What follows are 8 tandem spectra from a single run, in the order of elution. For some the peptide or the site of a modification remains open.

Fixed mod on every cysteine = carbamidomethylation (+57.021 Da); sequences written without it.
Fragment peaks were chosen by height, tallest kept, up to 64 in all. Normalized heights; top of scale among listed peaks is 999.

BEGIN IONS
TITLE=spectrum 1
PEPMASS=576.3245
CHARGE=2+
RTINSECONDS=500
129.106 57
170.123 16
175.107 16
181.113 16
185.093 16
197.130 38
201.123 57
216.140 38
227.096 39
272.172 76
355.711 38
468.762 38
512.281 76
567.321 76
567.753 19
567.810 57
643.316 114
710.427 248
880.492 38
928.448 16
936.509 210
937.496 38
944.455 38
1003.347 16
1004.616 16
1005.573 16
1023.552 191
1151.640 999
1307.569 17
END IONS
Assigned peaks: y2 (272.172); y6 (710.427); y6++ (355.711); y8 (936.509); y8++ (468.762); y9 (1023.552); y9++ (512.281); b8 (880.492); precursor-H2O++ (567.321); precursor-NH3++ (567.810); precursor (1151.640)
Putative peptide: KSPEPVIEPR (fairly high)

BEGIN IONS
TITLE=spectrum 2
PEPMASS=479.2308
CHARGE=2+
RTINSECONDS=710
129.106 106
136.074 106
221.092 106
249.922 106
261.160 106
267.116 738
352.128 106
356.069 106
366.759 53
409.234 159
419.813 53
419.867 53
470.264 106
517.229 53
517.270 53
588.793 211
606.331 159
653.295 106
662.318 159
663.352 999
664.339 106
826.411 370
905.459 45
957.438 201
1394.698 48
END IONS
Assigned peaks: y6 (606.331); y7 (663.352); y8 (826.411); b3 (352.128); a2 (267.116); int YG (221.092); immonium Y (136.074)
Putative peptide: MYGSMAAVK (fairly high)

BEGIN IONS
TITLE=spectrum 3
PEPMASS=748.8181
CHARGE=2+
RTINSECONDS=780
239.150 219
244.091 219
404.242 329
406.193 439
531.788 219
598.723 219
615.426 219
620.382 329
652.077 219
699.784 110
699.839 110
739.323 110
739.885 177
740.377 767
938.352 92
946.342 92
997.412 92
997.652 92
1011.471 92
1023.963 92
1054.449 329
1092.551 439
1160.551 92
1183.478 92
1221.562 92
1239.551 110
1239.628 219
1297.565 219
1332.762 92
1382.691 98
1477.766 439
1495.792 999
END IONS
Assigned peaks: y3 (406.193); y7 (997.412); y8 (1054.449); y9 (1183.478)
Putative peptide: AQNEGNYWQACR (fairly high)

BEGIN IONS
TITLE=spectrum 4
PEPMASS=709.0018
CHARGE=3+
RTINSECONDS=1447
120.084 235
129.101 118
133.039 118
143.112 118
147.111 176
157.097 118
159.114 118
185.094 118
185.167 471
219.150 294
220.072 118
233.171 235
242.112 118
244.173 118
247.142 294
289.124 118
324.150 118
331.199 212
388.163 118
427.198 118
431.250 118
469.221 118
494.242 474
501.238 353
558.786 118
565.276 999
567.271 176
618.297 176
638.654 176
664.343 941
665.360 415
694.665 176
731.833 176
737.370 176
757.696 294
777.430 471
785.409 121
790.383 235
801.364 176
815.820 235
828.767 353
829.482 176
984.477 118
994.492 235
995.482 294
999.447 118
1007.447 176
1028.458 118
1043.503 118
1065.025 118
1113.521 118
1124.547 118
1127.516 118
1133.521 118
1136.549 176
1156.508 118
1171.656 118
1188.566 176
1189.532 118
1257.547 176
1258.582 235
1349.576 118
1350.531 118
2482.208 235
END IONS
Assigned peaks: y4 (494.242); y5 (565.276); y6 (664.343); y7 (777.430); y9 (994.492); b3 (388.163); b4 (501.238); b9-H2O (984.477); b10-H2O (1113.521)
Putative peptide: SYHIPMATTEGCLVASTMR (fairly high)

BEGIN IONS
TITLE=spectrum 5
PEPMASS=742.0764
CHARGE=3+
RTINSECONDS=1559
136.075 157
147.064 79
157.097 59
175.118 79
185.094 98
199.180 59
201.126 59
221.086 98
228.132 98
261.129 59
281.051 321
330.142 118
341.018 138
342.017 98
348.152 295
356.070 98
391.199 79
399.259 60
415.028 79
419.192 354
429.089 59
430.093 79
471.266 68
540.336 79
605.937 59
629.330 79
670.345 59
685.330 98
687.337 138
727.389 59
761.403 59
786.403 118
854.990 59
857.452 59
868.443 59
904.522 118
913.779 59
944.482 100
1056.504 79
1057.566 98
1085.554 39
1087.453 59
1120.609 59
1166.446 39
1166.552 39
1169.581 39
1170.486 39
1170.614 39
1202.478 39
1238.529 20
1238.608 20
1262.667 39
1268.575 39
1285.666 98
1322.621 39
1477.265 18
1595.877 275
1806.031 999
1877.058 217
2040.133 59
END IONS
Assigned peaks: y1 (175.118); y14 (1595.877); y15++ (854.990); y16 (1806.031); y17 (1877.058); y18 (2040.133); b2 (185.094); b3 (348.152); b4 (419.192); b6 (629.330); b3-H2O (330.142); a2 (157.097); a4 (391.199); immonium Y (136.075)
Putative peptide: SPYAPIPQIQAADRTDLVLR (fairly high)
Probable second peptide in the scan: VVDILSAVSEPGAAR (2+, m/z 742.41): y5 (471.266); b5 (540.336); y9 (857.452); y10 (944.482); y11 (1057.566)

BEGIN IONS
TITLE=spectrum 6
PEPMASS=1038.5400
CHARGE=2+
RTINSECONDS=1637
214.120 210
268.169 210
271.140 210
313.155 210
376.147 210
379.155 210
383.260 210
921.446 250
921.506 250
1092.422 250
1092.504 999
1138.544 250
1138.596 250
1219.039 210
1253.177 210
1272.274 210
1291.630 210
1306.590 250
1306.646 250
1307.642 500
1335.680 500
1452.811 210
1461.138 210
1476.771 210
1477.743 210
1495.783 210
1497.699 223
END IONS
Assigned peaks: y8 (921.446); y10 (1092.504); y12 (1306.646); b2 (214.120); b15 (1452.811)
Putative peptide: VNTSVVGIITGNPTVDNYGR (fairly high)

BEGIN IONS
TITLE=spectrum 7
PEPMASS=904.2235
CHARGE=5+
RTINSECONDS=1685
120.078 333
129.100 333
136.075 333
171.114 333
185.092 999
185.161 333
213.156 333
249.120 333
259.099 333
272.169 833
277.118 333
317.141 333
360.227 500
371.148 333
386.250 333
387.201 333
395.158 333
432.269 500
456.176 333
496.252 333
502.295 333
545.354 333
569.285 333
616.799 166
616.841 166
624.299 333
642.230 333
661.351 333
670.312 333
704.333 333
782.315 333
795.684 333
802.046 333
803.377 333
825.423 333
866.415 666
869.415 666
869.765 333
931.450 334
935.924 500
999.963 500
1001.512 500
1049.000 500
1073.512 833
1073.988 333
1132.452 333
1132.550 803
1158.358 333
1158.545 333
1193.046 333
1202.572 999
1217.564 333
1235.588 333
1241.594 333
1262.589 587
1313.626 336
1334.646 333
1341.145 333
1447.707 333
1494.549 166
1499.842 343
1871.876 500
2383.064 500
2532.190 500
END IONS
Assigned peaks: y15++ (935.924); y15+++ (624.299); y16++ (999.963); y17++ (1073.512); y19++ (1158.545); y21 (2532.190); b2 (171.114); b8 (825.423); b17++ (869.415); y20-H2O++ (1193.046); b16-NH3++ (803.377); b20-H2O++ (1049.000); int PDEN (456.176); immonium F (120.078); immonium Y (136.075)
Putative peptide: VATDTSIHGLTPDENADTFESGLFQASQNEEKEQFDAYRR (low)

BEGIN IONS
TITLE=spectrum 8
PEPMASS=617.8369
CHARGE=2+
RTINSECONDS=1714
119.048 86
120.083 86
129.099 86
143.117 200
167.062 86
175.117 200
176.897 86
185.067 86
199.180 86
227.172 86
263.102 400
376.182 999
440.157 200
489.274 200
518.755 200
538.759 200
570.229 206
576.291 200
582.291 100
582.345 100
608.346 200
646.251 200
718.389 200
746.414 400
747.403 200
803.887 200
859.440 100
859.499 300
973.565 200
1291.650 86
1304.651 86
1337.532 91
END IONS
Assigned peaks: y5 (576.291); y7 (746.414); y8 (859.499); b2 (263.102); b3 (376.182); b4 (489.274); immonium F (120.083)
Putative peptide: DFLIGLQSVDK (fairly high)

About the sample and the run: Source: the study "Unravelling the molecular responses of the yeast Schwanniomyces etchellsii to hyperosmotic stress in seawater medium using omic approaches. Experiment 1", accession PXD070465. Sample conditions: organism: Schwanniomyces etchellsii; strain: CECT 11406; material: yeast cells. Proteins were subjected to digestion with trypsin. Spectrometer: TripleTOF 6600+.